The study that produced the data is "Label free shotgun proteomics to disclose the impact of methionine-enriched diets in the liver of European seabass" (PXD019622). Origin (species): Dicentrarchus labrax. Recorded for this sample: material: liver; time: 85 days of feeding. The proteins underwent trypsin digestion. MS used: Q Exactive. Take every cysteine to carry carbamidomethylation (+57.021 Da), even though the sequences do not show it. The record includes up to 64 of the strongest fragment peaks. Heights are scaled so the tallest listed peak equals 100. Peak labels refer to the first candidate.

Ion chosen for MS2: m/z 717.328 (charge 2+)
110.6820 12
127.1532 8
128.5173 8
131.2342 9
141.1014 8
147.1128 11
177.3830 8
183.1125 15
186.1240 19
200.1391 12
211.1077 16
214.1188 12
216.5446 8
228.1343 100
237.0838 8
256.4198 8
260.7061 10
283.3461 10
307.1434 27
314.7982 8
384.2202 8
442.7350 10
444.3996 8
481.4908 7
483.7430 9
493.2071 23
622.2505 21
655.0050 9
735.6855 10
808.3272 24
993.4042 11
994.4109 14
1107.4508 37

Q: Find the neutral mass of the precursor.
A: First m/z − 1.00728, then × 2: 1432.641 Da.

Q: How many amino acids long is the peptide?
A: Residue count: 12.

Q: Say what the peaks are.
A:
* 147.1128 = y1
* 307.1434 = y2
* 493.2071 = y4
* 622.2505 = y5
* 808.3272 = y6
* 993.4042 = y8
* 1107.4508 = y9
* 228.1343 = b2
* 211.1077 = b2-NH3
* 200.1391 = a2
* 186.1240 = int. NV-CO
* 214.1188 = int. NV
* 994.4109 = y8 M+1

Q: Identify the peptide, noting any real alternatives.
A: INVNGQWEGECK
Probability correct: 0.99